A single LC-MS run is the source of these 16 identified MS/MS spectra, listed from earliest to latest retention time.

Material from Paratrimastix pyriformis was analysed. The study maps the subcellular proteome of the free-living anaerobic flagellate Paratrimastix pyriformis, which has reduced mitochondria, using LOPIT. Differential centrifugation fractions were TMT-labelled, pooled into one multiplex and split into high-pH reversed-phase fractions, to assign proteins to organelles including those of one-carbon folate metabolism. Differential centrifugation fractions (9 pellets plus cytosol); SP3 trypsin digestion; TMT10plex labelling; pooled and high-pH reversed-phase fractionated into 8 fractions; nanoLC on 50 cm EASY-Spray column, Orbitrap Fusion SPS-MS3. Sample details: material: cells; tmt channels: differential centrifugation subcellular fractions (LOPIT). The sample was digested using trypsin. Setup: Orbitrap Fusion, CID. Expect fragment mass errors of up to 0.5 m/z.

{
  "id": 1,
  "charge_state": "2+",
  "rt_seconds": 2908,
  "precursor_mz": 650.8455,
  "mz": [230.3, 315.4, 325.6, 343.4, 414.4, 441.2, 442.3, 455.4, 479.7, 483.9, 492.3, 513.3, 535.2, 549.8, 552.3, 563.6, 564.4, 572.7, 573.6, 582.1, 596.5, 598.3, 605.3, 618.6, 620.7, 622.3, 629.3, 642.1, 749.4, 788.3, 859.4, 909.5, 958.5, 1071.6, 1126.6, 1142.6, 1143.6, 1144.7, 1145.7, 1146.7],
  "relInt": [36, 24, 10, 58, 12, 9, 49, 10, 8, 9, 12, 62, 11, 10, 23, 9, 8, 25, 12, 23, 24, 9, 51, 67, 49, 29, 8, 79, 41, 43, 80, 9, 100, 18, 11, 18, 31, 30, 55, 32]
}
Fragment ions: y4 552.3, y6 788.3, y7 859.4, y8 958.5, y8++ 479.7, b1 343.4, b2 442.3, b3 513.3, b5 749.4, b6 909.5, b6++ 455.4, b7++ 483.9, b8 1126.6, y4-NH3 535.2, a2 414.4, parent-H2O++ 642.1
Shortlist:
- (+229.16)-LVAHVC(+57.02)GC(+57.02)R	very high, 99%
Precursor mass error: +1.7 ppm

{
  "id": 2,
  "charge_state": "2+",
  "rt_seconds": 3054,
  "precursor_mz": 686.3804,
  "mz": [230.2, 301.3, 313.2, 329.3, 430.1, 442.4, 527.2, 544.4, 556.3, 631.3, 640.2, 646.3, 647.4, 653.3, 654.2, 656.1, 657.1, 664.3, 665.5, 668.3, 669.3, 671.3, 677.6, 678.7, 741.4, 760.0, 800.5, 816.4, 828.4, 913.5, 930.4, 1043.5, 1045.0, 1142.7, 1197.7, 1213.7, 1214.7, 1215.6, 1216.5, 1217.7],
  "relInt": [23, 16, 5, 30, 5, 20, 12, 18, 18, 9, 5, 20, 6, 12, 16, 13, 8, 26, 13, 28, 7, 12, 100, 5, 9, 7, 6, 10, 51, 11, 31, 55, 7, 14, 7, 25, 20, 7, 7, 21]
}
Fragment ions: y5 544.4, y6 631.3, y8 816.4, y9 930.4, y10 1043.5, b1 329.3, b2 442.4, b3 556.3, b5 741.4, b6 828.4, b10 1197.7, y4-NH3 430.1, y5-NH3 527.2, y7-NH3 671.3, a1 301.3, a6 800.5, parent-H2O++ 677.6
Shortlist:
- (+229.16)-VLNQGSPNTGR	very high, 99%
Precursor mass error: -0.5 ppm

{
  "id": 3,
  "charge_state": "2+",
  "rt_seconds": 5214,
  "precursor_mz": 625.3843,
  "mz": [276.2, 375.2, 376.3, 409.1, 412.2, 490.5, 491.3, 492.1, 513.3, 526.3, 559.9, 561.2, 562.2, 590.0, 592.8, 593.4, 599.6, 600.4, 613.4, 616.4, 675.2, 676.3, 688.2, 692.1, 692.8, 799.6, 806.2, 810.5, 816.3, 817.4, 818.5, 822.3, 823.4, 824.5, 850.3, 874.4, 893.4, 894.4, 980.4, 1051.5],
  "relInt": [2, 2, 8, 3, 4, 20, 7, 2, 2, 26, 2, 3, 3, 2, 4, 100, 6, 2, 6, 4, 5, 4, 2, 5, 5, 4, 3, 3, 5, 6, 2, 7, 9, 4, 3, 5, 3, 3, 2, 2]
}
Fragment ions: y1 376.3, b3 513.3, b6 874.4, parent-H2O++ 616.4
Shortlist:
- (+229.16)-GLIM(+15.99)VDK(+229.16)	high, 90%
Precursor mass error: +1.8 ppm

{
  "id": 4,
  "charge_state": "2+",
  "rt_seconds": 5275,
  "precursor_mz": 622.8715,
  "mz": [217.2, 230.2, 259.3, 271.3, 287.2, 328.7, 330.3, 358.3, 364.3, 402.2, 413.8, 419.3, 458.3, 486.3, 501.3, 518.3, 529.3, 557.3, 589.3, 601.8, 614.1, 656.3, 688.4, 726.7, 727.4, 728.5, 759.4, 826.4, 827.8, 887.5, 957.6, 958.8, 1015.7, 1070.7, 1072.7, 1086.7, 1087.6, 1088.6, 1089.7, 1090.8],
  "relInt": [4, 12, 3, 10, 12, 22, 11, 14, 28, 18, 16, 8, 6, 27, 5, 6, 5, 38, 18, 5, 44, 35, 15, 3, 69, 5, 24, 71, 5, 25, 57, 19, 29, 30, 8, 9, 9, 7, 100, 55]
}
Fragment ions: y3 419.3, y4 518.3, y5 589.3, y6 688.4, y7 759.4, y8 887.5, b1 287.2, b2 358.3, b3 486.3, b4 557.3, b5 656.3, b6 727.4, b7 826.4, b8 957.6, b9 1070.7, y3-NH3 402.2, y4-NH3 501.3, a1 259.3, a2 330.3, a3 458.3, a4 529.3, parent-H2O++ 614.1, b6 M+1 728.5, b8 M+1 958.8
Shortlist:
- (+229.16)-GAQAVAVMLR	very high, 99%
Precursor mass error: +0.9 ppm

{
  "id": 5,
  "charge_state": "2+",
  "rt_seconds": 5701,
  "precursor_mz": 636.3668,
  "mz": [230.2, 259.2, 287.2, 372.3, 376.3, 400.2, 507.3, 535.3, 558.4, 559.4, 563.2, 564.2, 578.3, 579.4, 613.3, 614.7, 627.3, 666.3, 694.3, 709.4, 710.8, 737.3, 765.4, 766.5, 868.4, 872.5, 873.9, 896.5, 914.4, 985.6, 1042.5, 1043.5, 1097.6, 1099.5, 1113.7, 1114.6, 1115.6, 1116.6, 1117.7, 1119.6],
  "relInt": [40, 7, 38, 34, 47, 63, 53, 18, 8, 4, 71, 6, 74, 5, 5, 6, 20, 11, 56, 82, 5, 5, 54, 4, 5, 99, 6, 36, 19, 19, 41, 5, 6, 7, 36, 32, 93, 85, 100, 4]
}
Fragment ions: y1 376.3, y2 507.3, y3 578.3, y4 709.4, y5 872.5, y6 985.6, b1 287.2, b2 400.2, b3 563.2, b4 694.3, b5 765.4, b6 896.5, a1 259.2, a2 372.3, a3 535.3, a4 666.3, a5 737.3, a6 868.4, parent-H2O++ 627.3, b3 M+1 564.2, y3 M+1 579.4, b5 M+1 766.5
Shortlist:
- (+229.16)-GLYMAMK(+229.16)	very high, 99%
Precursor mass error: +0.6 ppm

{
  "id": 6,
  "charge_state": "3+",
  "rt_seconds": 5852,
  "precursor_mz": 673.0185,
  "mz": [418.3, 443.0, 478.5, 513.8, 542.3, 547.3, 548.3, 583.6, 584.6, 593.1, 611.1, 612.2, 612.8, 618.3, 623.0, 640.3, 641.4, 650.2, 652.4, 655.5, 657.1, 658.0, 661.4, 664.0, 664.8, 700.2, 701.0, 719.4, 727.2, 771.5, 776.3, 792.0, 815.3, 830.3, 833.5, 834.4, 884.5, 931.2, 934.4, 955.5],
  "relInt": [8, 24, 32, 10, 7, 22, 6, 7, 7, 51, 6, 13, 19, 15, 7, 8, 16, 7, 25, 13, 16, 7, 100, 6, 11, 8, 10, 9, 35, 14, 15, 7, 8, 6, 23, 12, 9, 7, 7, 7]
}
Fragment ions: y3 418.3, y4 547.3, y5 618.3, y6 719.4, y7 776.3, y8 833.5, y9 934.4, b5 771.5, b6 884.5, b6++ 443.0, b7 955.5, b7++ 478.5, b8++ 542.3, b9++ 593.1, b11++ 650.2, b13-H2O++ 727.2, y4 M+1 548.3, y8 M+1 834.4
Shortlist:
- (+229.16)-VLAEELAQTGGTAEQDR	very high, 99%
Precursor mass error: +0.5 ppm

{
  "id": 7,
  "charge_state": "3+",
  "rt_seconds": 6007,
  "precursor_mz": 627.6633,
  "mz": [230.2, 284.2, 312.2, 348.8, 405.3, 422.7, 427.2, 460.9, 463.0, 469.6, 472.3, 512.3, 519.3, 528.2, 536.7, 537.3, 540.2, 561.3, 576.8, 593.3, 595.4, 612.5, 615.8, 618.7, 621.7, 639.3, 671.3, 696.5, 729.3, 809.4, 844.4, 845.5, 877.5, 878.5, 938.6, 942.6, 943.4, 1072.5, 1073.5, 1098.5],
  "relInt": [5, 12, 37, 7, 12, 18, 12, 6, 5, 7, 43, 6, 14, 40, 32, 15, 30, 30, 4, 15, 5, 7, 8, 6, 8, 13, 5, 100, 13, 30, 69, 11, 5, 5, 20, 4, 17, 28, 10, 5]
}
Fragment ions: y2 312.2, y3 427.2, y4 540.2, y5 639.3, y6++ 348.8, y7 809.4, y7++ 405.3, y8 938.6, y8++ 469.6, y9++ 519.3, y10++ 576.8, y11++ 612.5, b3 561.3, b5 729.3, b6 844.4, b6++ 422.7, b7 943.4, b7++ 472.3, b8 1072.5, b8++ 536.7, b9++ 593.3, b11++ 671.3, y8-H2O++ 460.9, y6 or y13++ 696.5, b6 M+1 845.5, b8 M+1 1073.5
Shortlist:
- (+229.16)-MEAPADVELGVIDHR	very high, 99%
Precursor mass error: +0.8 ppm

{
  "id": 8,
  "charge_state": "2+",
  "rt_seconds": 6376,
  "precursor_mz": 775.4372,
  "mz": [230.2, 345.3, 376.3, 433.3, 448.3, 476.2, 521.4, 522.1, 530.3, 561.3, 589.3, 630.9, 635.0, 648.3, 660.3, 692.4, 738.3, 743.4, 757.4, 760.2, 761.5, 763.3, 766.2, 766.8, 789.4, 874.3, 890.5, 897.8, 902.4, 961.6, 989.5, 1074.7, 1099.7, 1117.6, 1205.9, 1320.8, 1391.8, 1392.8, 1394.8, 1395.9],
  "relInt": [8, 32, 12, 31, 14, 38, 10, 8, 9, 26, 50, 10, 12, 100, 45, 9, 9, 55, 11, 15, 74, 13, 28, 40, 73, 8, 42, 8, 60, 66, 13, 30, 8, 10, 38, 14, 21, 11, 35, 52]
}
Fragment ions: y1 376.3, y2 433.3, y4 648.3, y5 761.5, y6 890.5, y7 961.6, y8 1074.7, y9 1205.9, b1 345.3, b2 476.2, b3 589.3, b4 660.3, b5 789.4, b6 902.4, b7 989.5, b8 1117.6, b8-H2O 1099.7, a2 448.3, a6 874.3, y3 or a3 561.3, parent-H2O++ 766.8
Shortlist:
- (+229.16)-DMLAEISQGK(+229.16)	very high, 99%
Precursor mass error: +0.7 ppm

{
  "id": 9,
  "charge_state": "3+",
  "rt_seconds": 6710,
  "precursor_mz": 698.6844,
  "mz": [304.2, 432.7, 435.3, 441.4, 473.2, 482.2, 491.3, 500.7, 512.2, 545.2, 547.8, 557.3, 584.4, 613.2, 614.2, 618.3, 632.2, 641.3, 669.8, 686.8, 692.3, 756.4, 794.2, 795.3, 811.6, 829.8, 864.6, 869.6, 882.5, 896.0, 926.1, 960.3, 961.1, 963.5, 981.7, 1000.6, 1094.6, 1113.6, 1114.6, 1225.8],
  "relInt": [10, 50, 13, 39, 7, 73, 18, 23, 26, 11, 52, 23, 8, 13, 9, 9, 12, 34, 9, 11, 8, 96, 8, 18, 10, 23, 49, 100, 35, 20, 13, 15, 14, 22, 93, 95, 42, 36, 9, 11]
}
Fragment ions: y2 304.2, y3 441.4, y4 512.2, y5 641.3, y6 756.4, y7 869.6, y7++ 435.3, y8 1000.6, y8++ 500.7, y9 1113.6, y9++ 557.3, b3 545.2, b4 632.2, b5 795.3, b6 882.5, b7 981.7, b8 1094.6, b8++ 547.8, b9 1225.8, b9++ 613.2, b10++ 669.8, b14++ 896.0, b15++ 960.3, b6-H2O 864.6, b7-H2O 963.5, y9 M+1 1114.6
Shortlist:
- (+229.16)-DLSSYSVIMLDEAHER	very high, 99%
Precursor mass error: +0.6 ppm

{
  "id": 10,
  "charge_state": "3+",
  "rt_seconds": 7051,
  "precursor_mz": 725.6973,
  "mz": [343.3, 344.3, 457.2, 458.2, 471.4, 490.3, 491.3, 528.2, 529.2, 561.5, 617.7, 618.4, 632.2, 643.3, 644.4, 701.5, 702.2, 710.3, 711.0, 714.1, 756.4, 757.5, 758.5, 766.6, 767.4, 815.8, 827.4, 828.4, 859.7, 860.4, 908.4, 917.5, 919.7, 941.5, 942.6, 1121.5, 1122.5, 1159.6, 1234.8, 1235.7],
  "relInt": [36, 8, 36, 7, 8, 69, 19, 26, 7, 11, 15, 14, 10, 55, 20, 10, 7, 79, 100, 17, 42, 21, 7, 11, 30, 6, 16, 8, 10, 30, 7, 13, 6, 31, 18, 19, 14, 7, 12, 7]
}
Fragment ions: y3 343.3, y4 457.2, y5 528.2, y6 643.3, y7 756.4, y8 827.4, y9 941.5, y9++ 471.4, b2 490.3, b8 1121.5, b8++ 561.5, b9++ 617.7, b11++ 710.3, b12++ 767.4, b11-H2O++ 701.5, y4 M+1 458.2, b2 M+1 491.3, y5 M+1 529.2, y6 M+1 644.4, y7 M+1 757.5, y8 M+1 828.4, y9 M+1 942.6, b8 M+1 1122.5
Shortlist:
- (+229.16)-FIPC(+57.02)DGSDINALDANPAR	very high, 99%
Precursor mass error: +3.3 ppm

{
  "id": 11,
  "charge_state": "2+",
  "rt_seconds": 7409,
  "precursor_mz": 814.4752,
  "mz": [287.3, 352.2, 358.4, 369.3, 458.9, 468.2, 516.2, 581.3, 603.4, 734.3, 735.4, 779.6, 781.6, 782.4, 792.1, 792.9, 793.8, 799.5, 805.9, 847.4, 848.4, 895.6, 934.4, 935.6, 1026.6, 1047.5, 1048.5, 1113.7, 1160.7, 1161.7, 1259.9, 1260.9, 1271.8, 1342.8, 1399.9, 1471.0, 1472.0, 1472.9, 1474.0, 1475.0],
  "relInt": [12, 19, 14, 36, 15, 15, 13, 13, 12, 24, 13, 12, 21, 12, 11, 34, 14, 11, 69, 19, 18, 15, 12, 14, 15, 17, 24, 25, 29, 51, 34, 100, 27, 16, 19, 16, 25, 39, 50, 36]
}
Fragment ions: y3 369.3, y4 468.2, y5 581.3, y7 781.6, b1 287.3, b2 358.4, b4 516.2, b5 603.4, b6 734.3, b7 847.4, b8 934.4, b9 1047.5, b10 1160.7, b11 1259.9, y3-NH3 352.2, parent-H2O++ 805.9, b6 M+1 735.4, y7 M+1 782.4
Shortlist:
- (+229.16)-GAGTSMISLIVPPR	very high, 99%
Precursor mass error: +1.7 ppm

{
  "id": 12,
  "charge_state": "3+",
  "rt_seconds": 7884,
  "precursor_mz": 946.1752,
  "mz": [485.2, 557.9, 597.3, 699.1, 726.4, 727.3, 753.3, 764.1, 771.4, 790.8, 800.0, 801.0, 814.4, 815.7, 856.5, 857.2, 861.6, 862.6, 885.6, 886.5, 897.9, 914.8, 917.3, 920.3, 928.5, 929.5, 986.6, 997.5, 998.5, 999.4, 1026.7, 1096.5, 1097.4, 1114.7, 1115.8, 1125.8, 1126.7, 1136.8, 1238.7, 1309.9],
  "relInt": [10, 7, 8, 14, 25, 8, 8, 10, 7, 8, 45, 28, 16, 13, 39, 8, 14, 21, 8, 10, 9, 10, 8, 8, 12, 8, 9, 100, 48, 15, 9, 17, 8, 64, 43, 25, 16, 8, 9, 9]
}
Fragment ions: y7 771.4, y9 997.5, y10 1125.8, y11 1238.7, y12 1309.9, b6 814.4, b7 885.6, b8 986.6, b9 1114.7, b9++ 557.9, b13++ 699.1, b15++ 800.0, b16++ 856.5, y7-H2O 753.3, y18-H2O++ 917.3, b9-H2O 1096.5, y9 M+1 998.5, b9-H2O M+1 1097.4, b9 M+1 1115.8, y10 M+1 1126.7
Shortlist:
- (+229.16)-AADITIATQPGGAMAIQPEGPLEVTR	high, 90%
Precursor mass error: +1.2 ppm

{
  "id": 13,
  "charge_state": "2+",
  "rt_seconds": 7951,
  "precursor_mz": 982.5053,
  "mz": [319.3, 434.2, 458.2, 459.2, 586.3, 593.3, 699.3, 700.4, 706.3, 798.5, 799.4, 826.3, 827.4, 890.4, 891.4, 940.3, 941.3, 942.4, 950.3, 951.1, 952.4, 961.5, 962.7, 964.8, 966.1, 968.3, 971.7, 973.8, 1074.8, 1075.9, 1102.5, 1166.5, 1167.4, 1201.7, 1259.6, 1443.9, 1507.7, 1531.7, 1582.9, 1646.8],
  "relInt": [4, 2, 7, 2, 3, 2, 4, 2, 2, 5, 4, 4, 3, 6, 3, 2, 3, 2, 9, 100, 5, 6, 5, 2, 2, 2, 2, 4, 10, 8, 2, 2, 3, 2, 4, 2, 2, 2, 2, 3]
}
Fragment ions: y3 319.3, y4 434.2, y8 890.4, b2 458.2, b3 586.3, b4 699.3, b5 798.5, b6 961.5, b7 1074.8, b2 M+1 459.2, b4 M+1 700.4, y8 M+1 891.4
Shortlist:
- (+229.16)-LDQLVYIPM(+15.99)PDDGSR	very high, 99%
Precursor mass error: +1.9 ppm

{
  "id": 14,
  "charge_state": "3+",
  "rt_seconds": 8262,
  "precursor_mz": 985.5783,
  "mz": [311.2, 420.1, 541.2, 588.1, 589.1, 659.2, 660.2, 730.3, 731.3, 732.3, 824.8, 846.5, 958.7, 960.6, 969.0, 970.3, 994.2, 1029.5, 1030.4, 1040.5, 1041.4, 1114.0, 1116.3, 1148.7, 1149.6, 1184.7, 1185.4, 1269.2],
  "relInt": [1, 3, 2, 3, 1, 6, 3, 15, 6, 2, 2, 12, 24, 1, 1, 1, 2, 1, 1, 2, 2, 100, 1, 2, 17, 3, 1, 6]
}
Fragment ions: y3 846.5, y20++ 1148.7, y21++ 1184.7, b3 420.1, b5 588.1, b6 659.2, b7 730.3, b11 1040.5, b5 M+1 589.1, b6 M+1 660.2, b7 M+1 731.3
Shortlist:
- (+42.01)-M(+15.99)ETPAAAPAAAPAVPAALPALAPIK(+229.16)K(+229.16)	high, 90%
Precursor mass error: +1.7 ppm

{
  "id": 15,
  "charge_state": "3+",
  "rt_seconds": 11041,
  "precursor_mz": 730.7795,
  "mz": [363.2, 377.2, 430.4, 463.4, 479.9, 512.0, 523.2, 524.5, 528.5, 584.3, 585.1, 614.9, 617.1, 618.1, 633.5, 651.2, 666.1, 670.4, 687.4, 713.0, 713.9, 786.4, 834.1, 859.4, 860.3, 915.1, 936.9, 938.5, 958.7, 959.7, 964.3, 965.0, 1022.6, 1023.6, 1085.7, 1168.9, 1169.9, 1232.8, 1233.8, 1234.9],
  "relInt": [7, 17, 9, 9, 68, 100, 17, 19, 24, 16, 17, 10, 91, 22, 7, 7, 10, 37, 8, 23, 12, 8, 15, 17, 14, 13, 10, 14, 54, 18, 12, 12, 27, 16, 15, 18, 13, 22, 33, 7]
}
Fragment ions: y8++ 463.4, y9 1022.6, y9++ 512.0, y11 1232.8, y11++ 617.1, b5 859.4, b6 958.7, b6++ 479.9, b7++ 528.5, b8 1168.9, b8++ 585.1, b9++ 633.5, b12-H2O++ 786.4, b3 or y5-NH3 584.3, b6 M+1 959.7, y9 M+1 1023.6, b8 M+1 1169.9
Shortlist:
- (+229.16)-LQLFQVPLPPQVEALLR	high, 90%
Precursor mass error: +1.3 ppm

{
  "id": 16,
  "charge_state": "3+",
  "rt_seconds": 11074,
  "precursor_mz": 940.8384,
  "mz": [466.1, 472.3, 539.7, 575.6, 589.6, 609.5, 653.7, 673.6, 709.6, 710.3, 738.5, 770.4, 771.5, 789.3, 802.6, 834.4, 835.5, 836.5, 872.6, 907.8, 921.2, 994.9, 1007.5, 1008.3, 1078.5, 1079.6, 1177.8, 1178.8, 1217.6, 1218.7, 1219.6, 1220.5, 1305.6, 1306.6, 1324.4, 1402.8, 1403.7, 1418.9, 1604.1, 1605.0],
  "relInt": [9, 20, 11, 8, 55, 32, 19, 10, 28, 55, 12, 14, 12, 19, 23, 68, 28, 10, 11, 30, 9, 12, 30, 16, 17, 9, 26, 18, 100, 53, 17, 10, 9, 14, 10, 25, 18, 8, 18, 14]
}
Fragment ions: y6 789.3, y8 1007.5, y10 1217.6, y10++ 609.5, y11++ 673.6, y12 1402.8, b5 834.4, b7 1078.5, b8 1177.8, b8++ 589.6, b9 1305.6, b9++ 653.7, b10 1418.9, b10++ 710.3, b11++ 738.5, b12 1604.1, b12++ 802.6, b14++ 907.8, b5 M+1 835.5, b7 M+1 1079.6, b8 M+1 1178.8, y10 M+1 1218.7, y12 M+1 1403.7, b12 M+1 1605.0
Shortlist:
- (+229.16)-LQSYLPFVQLGQPISMWDELAR	high, 90%
Precursor mass error: +1.8 ppm